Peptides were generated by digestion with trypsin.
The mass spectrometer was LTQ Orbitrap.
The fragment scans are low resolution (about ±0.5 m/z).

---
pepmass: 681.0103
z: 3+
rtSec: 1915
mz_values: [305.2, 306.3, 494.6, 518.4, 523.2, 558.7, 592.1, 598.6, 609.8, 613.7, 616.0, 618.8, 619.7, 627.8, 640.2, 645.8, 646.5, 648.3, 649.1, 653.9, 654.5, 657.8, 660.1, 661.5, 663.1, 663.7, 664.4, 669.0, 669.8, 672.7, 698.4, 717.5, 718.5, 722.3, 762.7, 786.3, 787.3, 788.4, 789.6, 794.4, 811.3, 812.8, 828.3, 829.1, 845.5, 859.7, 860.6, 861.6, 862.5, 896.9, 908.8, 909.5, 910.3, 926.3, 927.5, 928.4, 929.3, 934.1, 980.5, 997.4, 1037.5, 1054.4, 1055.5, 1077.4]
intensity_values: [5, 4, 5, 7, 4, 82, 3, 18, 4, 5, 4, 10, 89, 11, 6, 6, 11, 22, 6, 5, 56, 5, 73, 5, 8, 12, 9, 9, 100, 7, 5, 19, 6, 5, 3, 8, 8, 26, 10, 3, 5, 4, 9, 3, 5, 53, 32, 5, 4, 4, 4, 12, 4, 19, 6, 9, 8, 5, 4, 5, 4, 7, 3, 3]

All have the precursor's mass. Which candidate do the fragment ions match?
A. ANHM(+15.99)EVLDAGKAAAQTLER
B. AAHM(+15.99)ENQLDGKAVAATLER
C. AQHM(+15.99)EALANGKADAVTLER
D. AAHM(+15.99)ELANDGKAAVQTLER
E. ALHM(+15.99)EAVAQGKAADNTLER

A

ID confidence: 0.99
Identified fragments: 305.2 (b3-H2O) | 494.6 (y9^2) | 518.4 (y4) | 558.7 (y11^2) | 592.1 (b11^2) | 616.0 (y12^2) | 619.7 (y17^3) | 646.5 (y5) | 663.1 (b13^2) | 663.7 (y13-H2O^2) | 717.5 (y6) | 718.5 (y6+i) | 762.7 (b15^2) | 788.4 (y7) | 789.6 (y7+i) | 794.4 (b7-NH3) | 811.3 (b7) | 859.7 (y8) | 860.6 (y8+i) | 909.5 (b8-NH3) | 926.3 (b8) | 927.5 (b8+i) | 928.4 (y17^2) | 934.1 (b18^2) | 1054.4 (b10) | 1055.5 (b10+i)